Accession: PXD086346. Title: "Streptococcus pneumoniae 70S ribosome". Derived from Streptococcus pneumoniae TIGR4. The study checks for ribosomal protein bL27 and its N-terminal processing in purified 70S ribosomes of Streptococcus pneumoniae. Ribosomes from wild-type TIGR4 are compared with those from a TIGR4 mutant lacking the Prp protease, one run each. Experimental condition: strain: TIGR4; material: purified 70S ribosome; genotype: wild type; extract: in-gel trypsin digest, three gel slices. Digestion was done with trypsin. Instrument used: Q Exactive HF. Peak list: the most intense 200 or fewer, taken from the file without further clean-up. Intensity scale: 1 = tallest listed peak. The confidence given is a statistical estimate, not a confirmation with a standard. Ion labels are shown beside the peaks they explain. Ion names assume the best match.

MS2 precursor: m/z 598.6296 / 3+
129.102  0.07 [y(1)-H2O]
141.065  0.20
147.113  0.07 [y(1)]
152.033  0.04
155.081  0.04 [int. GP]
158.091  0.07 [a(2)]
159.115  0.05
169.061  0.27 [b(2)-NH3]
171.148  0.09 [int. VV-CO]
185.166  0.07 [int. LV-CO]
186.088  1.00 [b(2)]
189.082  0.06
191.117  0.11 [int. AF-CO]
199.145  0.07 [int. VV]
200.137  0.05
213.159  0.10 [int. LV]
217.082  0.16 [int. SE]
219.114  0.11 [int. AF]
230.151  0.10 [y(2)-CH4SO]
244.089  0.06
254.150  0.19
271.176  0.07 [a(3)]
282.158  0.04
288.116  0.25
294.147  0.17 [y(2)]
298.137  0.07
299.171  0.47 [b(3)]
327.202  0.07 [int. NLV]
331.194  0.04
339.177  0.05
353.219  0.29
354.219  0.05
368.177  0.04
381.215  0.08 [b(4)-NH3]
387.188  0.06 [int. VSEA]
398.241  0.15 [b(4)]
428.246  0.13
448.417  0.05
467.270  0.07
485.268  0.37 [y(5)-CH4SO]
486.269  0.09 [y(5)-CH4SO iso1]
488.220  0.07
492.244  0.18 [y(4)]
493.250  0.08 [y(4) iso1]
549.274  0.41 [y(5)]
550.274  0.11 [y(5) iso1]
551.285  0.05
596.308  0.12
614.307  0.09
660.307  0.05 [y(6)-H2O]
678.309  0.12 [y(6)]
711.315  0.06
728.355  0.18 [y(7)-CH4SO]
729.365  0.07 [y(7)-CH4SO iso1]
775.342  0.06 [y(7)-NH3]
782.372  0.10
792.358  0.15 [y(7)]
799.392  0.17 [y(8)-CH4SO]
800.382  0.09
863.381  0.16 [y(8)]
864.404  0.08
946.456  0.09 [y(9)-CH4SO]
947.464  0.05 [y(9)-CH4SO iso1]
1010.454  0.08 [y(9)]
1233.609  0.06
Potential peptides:
1. ANLVVSEAFANEGPTM[+15.9949]K: 99%
Formula: C77H124N20O27S; Share of listed intensity explained: 70%; Cleavages seen: 11 of 16; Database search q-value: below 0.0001; Protein match: Large ribosomal subunit protein uL22 (rplV, P61182); Protein positions: 71-87; Taxon: Streptococcus pneumoniae; Measured neutral mass: 1792.867 Da; Residues whose order the peaks leave open: A1-N2, V5-A8, P14-T15